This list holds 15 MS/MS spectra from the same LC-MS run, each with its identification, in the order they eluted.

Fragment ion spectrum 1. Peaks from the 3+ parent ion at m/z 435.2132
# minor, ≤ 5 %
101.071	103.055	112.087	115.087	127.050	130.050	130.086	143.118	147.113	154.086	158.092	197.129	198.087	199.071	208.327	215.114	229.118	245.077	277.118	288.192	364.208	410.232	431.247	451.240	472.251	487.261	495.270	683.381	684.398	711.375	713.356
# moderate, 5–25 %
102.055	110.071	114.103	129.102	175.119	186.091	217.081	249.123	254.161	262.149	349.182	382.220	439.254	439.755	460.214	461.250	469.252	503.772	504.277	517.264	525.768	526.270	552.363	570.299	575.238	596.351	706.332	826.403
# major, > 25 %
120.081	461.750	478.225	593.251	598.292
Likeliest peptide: RPQSELDESSR, 0.99
Peak labels: imm Q 101.071; imm E 102.055; imm R-NH3 112.087; y1-NH3 158.092; y1 175.119; b2 254.161; y2 262.149; y3 349.182; b3-H2O 364.208; b3 382.220; b4-H2O 451.240; y4-H2O 460.214; b4 469.252; y4 478.225; a5 570.299; y5-H2O 575.238; y5 593.251; b5 598.292; a6 683.381; y6 706.332; b6 711.375; b7 826.403

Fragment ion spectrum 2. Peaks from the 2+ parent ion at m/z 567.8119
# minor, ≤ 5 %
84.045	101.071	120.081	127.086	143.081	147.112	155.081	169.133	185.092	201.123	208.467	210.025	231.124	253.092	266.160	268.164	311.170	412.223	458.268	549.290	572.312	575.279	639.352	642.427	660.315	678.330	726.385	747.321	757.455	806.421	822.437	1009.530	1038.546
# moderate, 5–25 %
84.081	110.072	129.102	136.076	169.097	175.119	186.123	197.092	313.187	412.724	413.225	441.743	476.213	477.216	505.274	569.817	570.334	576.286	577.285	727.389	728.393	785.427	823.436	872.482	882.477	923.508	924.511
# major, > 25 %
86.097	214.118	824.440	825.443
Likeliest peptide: VNVPSYQVTK, 0.90
Peak labels: imm Q-NH3 84.045; imm K-NH3 84.081; imm Q 101.071; y1-H2O 129.102; imm Y 136.076; y1 147.112; a2 186.123; b2-NH3 197.092; b2 214.118; y5-NH3^2 311.170; b3 313.187; y4-NH3 458.268; internal PSYQ 476.213; internal PSYQV 575.279; y7 822.437

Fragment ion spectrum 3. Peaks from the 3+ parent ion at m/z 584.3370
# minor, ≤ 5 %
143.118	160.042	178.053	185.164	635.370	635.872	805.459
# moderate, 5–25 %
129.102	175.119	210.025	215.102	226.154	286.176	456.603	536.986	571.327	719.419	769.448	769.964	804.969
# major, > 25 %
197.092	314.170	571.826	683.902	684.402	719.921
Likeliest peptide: [Acetyl]-TAVAPKPIATRPYPAR, 0.90
Peak labels: y1 175.119; b2-H2O 197.092; b2 215.102; a3 286.176; b3 314.170; y10^2 571.327; y11^2 635.370; y11^2 iso1 635.872; y12^2 683.902; y13^2 719.419

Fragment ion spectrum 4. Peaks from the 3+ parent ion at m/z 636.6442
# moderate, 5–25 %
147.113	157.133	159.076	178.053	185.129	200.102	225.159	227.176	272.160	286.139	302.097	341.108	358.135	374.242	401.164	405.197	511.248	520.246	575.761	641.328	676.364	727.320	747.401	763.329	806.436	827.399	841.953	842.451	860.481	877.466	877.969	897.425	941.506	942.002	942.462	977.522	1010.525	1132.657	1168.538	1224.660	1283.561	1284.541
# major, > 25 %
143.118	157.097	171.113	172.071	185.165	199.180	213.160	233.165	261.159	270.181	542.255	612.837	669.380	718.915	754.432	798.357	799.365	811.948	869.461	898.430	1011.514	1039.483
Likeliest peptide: GVLLGNADEPDWVHEEK, 0.99
Peak labels: y1 147.113; b2 157.097; b3 270.181; internal GNAD 358.135; y3 405.197; y8-H2O^2 511.248; y8^2 520.246; y4 542.255; y9-H2O^2 575.761; y5 641.328; y13^2 763.329; y6 827.399; y8 1039.483; y9 1168.538; y10 1283.561
Apparently also in the isolation window: FLLVATDGGYSK (2+), giving b2 261.159; b3 374.242; y7 727.320; y8 798.357; y9 897.425

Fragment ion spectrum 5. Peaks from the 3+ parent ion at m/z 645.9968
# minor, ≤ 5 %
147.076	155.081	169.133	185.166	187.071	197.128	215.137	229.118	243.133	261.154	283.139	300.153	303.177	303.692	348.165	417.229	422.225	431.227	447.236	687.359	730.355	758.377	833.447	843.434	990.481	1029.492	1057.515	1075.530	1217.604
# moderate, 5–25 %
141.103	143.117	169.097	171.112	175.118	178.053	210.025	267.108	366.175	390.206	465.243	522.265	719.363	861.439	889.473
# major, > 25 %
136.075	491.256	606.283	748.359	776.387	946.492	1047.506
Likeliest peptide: EHVVGPELEGLGIDTSGAR, 0.99
Peak labels: internal GL-CO 143.117; internal GP 155.081; internal GL 171.112; y1 175.118; internal EG 187.071; internal EL-CO 215.137; internal ID 229.118; internal EL 243.133; b2 267.108; internal LEG 300.153; y3 303.177; b3-H2O 348.165; b3 366.175; y4 390.206; b8-H2O^2 422.225; b8^2 431.227; b4-H2O 447.236; b4 465.243; y5 491.256; b5 522.265; y6 606.283; y7 719.363; b7-H2O 730.355; b7 748.359; y8-H2O 758.377; y8 776.387; a8 833.447; b8-H2O 843.434; b8 861.439; y9 889.473; y10 946.492; b9 990.481; b10-H2O 1029.492; b10 1047.506; y11-H2O 1057.515; y11 1075.530; b12 1217.604

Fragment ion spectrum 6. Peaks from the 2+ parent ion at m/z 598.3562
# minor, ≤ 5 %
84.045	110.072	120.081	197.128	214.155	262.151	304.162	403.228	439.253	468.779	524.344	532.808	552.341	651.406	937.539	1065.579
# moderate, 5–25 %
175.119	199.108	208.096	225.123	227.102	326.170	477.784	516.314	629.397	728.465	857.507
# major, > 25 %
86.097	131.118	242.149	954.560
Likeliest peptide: LQPEVLLVER, 0.99
Peak labels: imm E-H2O 84.045; imm L/I 86.097; y1 175.119; internal PE-CO 199.108; a2 214.155; b2-NH3 225.123; internal PE 227.102; b2 242.149; y2 304.162; internal PEV 326.170; y3 403.228; internal PEVL 439.253; y8-H2O^2 468.779; y8^2 477.784; y4 516.314; y9-H2O^2 532.808; internal PEVLL 552.341; y5 629.397; internal PEVLLV 651.406; y6 728.465; y7 857.507; y8-NH3 937.539; y8 954.560

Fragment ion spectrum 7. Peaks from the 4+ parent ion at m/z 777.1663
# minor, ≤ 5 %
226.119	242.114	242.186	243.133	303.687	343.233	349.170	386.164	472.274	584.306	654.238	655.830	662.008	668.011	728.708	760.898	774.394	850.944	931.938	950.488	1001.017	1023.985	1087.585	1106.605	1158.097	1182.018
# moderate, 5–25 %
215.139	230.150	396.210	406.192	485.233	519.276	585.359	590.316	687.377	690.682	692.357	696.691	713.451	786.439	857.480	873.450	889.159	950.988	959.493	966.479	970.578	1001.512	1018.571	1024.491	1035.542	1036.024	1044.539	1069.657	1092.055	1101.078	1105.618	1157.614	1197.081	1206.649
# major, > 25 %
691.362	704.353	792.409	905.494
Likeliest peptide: TKLELKPYDSQGKPDQATSLITTAIGSDK, 0.99
Peak labels: internal IT 215.139; b2 230.150; internal KL 242.186; internal LE 243.133; b3 343.233; y3 349.170; y4 406.192; b4 472.274; y5 519.276; b5 585.359; y6 590.316; y7 691.362; b19^3 696.691; b6 713.451; y15^2 760.898; y8-H2O 774.394; y8 792.409; b15^2 850.944; y17^2 873.450; y9 905.494; b17^2 950.488; y27^3 959.493; b18^2 1001.017; b18^2 iso1 1001.512; y10 1018.571; b19-H2O^2 1035.542; b19-NH3^2 1036.024; b19^2 1044.539; y11-H2O 1087.585; b20-H2O^2 1092.055; b20^2 1101.078; y11 1105.618; b21^2 1157.614; y23^2 1197.081; y12 1206.649

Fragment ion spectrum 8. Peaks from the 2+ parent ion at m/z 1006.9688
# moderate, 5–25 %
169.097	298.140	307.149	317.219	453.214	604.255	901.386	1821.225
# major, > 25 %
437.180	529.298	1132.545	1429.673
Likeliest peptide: MTFGFPAEPYEVDPDVAK, 0.90
Peak labels: internal PA 169.097; internal PAE 298.140; y3 317.219; b4 437.180; internal TFGF 453.214; y5 529.298; internal PYEVD 604.255; y10 1132.545; y13 1429.673

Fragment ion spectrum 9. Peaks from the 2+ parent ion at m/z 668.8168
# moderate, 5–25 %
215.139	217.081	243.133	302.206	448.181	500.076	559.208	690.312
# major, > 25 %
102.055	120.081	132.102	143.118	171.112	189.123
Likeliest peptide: LEEGNFESELGL, 0.90
Peak labels: imm E 102.055; imm F 120.081; y1 132.102; y2-H2O 171.112; y2 189.123; a2 215.139; internal ES 217.081; b2 243.133; y3 302.206; internal EGNF 448.181; b6 690.312

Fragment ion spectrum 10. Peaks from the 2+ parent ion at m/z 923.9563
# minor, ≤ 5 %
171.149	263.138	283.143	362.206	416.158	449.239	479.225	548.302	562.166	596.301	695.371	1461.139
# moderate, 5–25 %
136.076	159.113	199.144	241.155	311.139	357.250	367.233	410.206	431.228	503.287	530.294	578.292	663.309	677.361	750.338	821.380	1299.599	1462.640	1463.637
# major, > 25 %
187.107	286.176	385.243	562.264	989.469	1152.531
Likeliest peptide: SVVVYFYPAASTPGC[Carbamidomethyl]TK, 0.99
Peak labels: imm Y 136.076; a2 159.113; internal VV-CO 171.149; b2 187.107; internal VV 199.144; internal VY 263.138; internal YF-CO 283.143; b3 286.176; internal YF 311.139; a4 357.250; internal VVY 362.206; b4-H2O 367.233; b4 385.243; internal VYF 410.206; internal TPGC[Carbamidomethyl] 416.158; internal FYPA 479.225; b5-H2O 530.294; b5 548.302; y5 562.264; y6 663.309; b6-H2O 677.361; b6 695.371; y7 750.338; y8 821.380; y10 989.469; y11 1152.531; y12 1299.599

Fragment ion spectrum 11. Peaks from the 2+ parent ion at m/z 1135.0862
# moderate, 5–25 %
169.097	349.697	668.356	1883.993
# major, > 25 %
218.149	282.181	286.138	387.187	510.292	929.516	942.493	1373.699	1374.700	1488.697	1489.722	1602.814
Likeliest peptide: DGLTPALIDSGSGGVELNAANVAK, 0.90
Peak labels: y2 218.149; internal PAL 282.181; b3 286.138; b4 387.187; internal PALID 510.292; b7 668.356; y9 929.516; y15 1373.699; y15 iso1 1374.700

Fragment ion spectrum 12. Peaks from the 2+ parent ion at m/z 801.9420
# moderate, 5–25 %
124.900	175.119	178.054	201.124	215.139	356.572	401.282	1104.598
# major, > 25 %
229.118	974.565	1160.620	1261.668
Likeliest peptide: VELTGEPTFLDLLR, 0.90
Peak labels: y1 175.119; a2 201.124; internal LT 215.139; b2 229.118; y3 401.282; y8 974.565; y10 1160.620; y11 1261.668

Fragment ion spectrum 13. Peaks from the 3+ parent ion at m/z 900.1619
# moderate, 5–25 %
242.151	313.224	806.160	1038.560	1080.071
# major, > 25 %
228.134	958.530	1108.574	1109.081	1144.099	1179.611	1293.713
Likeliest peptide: VAGIAAGGADPAALAAQAIAHGVEAVAVTR, 0.90
Peak labels: b3 228.134; y20^2 958.530; y10 1038.560; y23^2 1080.071; y24^2 1108.574; y25^2 1144.099; y26^2 1179.611; y13 1293.713

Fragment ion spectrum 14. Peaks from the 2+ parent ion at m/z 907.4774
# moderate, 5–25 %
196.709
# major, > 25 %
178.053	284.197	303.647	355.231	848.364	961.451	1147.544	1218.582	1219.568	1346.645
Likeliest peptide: VLAALQAWLSDAAEEAR, 0.90
Peak labels: b3 284.197; b4 355.231; y8 848.364; y9 961.451; y10 1147.544; y11 1218.582; y12 1346.645

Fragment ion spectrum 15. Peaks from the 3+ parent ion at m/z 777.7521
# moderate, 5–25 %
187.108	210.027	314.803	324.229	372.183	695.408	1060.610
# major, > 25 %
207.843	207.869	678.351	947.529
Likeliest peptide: SVGQPLLYPDNSLGLVENFLR, 0.90
Peak labels: b2 187.108; internal PLL 324.229; b4 372.183; y5 678.351; b7 695.408; y8 947.529; y9 1060.610

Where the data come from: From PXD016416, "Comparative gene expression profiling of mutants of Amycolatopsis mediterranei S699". Species sampled: Amycolatopsis mediterranei S699. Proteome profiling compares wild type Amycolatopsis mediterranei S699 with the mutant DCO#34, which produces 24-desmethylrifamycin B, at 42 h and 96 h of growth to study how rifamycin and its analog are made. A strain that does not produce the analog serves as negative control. Sample details: material: cells. Digestion enzyme: trypsin. Note that the instrument was Q Exactive.